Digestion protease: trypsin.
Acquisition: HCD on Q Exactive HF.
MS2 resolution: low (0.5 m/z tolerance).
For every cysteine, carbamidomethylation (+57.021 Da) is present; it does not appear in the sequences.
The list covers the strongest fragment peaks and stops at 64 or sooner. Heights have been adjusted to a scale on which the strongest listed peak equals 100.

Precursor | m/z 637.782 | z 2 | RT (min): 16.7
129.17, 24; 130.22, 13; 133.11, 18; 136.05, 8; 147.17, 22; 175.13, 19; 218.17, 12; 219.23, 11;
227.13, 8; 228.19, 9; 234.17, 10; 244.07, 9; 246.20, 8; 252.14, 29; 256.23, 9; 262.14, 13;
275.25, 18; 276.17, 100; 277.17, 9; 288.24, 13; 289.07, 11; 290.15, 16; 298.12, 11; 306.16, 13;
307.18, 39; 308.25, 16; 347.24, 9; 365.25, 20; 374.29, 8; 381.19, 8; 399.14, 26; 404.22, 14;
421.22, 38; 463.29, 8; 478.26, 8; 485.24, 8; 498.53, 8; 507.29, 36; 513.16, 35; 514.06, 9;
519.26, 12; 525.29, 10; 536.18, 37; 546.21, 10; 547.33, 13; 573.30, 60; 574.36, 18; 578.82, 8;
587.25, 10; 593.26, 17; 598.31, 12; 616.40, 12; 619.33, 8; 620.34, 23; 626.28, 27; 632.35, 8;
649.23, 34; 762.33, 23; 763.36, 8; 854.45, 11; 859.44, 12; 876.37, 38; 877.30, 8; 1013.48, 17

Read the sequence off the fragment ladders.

Precursor m/z 637.782, charge 2+, neutral mass 1273.549 Da.

y series, read from the C-terminus, starting from water plus a proton (19.018):
y1 147.17: +128.15 = K/Q
y2 307.18: +160.01 = C(+57.02)
y3 421.22: +114.04 = N
y4 536.18: +114.96 = D
y5 649.23: +113.05 = L/I
y6 762.33: +113.10 = L/I
y7 876.37: +114.04 = N
y8 1013.48: +137.11 = H
Intact peptide (MH+) less the final y ion: 261.08 = a gap (could be C(+57.02) + T, or F + N, or M(+15.99) + N, in either order)

With a proton (1.007) as the starting point, the b ladder from the N-terminus reads:
b2 262.14: +261.13 = a gap (could be C(+57.02) + T, or F + N, or M(+15.99) + N, in either order)
b3 399.14: +137.00 = H
b4 513.16: +114.02 = N
b5 626.28: +113.12 = L/I
b7 854.45: +228.17 = a gap (could be D + L/I, or E + V, or M + P, or N + N, in either order)
Subtracting water and the last b ion from MH+: 402.10 = an unread stretch

These singly charged ions give only part of the sequence: <261.13>HNLLDNC(K/Q). L stands for leucine or isoleucine, which have the same mass.

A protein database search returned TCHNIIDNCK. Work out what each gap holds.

TC[Carbamidomethyl] accounts for the 261.13 gap (calc. 261.078).
Total: 1273.554 Da calculated, 1273.549 Da from the precursor.

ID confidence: high, 99%
Assigned peaks:
m/z 129.17: y1-H2O+
m/z 147.17: y1+
m/z 234.17: a2+
m/z 244.07: b2-H2O+
m/z 262.14: b2+
m/z 290.15: y2-NH3+
m/z 307.18: y2+
m/z 381.19: b3-H2O+
m/z 399.14: b3+
m/z 421.22: y3+
m/z 507.29: y8++
m/z 513.16: b4+
m/z 514.06: b4+ 13C
m/z 536.18: y4+
m/z 587.25: y9++
m/z 598.31: a5+
m/z 626.28: b5+
m/z 632.35: y5-NH3+
m/z 649.23: y5+
m/z 762.33: y6+
m/z 763.36: y6+ 13C
m/z 854.45: b7+
m/z 859.44: y7-NH3+
m/z 876.37: y7+
m/z 877.30: y7+ 13C
m/z 1013.48: y8+